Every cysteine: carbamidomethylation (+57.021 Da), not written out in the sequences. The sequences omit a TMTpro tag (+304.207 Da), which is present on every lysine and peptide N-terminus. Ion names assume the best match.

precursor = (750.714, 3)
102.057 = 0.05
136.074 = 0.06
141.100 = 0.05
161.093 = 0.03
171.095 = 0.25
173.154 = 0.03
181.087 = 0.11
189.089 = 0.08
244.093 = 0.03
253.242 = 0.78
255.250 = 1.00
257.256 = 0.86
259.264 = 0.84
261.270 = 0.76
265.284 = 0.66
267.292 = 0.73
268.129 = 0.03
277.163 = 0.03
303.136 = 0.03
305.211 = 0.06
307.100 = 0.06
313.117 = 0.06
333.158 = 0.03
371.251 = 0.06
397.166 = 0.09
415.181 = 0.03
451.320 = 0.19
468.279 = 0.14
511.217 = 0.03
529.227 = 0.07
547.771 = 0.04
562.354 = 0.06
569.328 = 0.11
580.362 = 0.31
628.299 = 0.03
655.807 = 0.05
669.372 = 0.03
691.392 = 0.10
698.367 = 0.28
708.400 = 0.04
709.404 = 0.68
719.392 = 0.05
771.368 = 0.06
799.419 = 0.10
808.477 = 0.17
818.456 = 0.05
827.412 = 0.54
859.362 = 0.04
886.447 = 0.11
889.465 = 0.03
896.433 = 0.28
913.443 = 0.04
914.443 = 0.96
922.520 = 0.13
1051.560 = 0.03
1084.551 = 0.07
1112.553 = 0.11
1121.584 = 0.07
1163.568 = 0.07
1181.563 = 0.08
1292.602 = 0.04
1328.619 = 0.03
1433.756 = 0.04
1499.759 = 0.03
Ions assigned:
| m/z | ion |
|---|---|
| 914.443 | b5 |
| 709.404 | y3 |
| 827.412 | b4 |
| 580.362 | y2 |
| 698.367 | b3 |
| 896.433 | b5-H2O |
| 451.320 | y1 |
| 808.477 | y4 |
| 468.279 | b1 |
| 922.520 | y5 |
| 1112.553 | b7 |
| 569.328 | b2 |
| 886.447 | a5 |
| 799.419 | a4 |
| 691.392 | y3-H2O |
| 1181.563 | b8-H2O |
| 529.227 | internal-PTSEN |
| 1084.551 | a7 |
| 136.074 | imm Y |
| 562.354 | y2-H2O |
| 1051.560 | y6 |
| 415.181 | internal-ESPT |
| 628.299 | internal-PTSENV |
| 1328.619 | b9 |
Sequence: YTEESPTSENVEEK
Confidence: confident, 99%
Monoisotopic mass: 2249.1196 Da; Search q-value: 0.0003; Protein match: Protein CTLA-2-beta (I79_023037, G3IGW0); Residues: 85-98; Taxon: Cricetulus griseus

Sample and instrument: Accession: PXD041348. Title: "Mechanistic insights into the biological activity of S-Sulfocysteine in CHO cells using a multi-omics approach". The material is from Cricetulus griseus. Proteins were cut into peptides with trypsin. Tandem mass spectra were obtained on timsTOF Pro.